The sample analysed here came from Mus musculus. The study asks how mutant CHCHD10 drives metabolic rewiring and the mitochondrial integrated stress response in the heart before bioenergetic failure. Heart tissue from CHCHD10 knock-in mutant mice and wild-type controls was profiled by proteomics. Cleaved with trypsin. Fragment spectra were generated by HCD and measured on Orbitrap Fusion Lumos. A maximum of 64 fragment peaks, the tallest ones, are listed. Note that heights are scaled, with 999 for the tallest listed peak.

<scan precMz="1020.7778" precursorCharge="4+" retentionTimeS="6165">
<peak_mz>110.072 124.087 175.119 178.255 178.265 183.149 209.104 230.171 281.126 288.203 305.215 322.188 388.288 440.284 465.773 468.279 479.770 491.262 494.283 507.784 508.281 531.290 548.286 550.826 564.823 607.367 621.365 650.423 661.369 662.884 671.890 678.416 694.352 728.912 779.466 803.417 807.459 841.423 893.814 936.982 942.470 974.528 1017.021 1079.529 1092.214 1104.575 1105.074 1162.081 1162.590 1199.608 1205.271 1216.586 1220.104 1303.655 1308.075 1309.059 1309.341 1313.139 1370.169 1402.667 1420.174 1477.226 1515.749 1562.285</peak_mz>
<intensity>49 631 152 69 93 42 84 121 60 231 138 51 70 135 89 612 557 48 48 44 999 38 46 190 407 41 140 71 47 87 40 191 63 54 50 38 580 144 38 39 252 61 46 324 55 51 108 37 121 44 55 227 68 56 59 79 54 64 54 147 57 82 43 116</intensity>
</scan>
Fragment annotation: nothing assigned
Leading candidate: no reliable match
Neutral mass: 4079.082 Da